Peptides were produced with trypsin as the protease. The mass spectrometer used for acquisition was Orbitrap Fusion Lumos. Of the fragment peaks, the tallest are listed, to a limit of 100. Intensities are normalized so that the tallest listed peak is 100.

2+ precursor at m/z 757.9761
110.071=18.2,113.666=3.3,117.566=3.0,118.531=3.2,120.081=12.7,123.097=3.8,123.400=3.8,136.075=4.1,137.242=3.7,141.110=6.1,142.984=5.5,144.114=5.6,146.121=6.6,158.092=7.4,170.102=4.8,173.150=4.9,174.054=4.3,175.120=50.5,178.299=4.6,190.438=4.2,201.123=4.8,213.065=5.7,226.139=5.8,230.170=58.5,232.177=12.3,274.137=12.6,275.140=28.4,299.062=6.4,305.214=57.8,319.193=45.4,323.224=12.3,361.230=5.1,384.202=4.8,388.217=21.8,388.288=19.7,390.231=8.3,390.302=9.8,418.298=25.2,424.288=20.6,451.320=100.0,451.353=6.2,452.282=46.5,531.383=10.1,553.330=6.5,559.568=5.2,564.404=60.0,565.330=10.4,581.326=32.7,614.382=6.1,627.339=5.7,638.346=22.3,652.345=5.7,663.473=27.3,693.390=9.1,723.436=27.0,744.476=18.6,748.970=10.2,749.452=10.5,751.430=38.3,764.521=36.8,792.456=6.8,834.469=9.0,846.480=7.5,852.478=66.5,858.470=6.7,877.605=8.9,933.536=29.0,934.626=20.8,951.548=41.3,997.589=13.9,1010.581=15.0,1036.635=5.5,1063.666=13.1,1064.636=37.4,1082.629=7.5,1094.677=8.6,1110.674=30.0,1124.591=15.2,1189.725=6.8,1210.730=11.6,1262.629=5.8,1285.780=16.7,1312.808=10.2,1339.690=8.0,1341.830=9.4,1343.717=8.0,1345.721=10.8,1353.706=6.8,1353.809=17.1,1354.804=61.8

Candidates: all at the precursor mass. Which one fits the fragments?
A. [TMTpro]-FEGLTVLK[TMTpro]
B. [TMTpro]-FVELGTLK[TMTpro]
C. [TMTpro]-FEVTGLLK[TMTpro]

A, peptide [TMTpro]-FEGLTVLK[TMTpro].

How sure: almost certain
Labelled peaks: {"y1": 451.32, "b5": 852.48, "y2": 564.40, "cleaved tag": 305.21, "b1": 452.28, "b6": 951.55, "b4": 751.43, "b7": 1064.64, "y4": 764.52, "b2": 581.33, "b6-H2O": 933.54, "y3": 663.47, "a4": 723.44, "b3": 638.35, "y6": 934.63, "a1": 424.29, "y7": 1063.67, "imm. F": 120.08, "p-H2O²⁺": 748.97, "b5-H2O": 834.47, "y5": 877.61, "a2": 553.33, "a7": 1036.64, "int. TV": 201.12}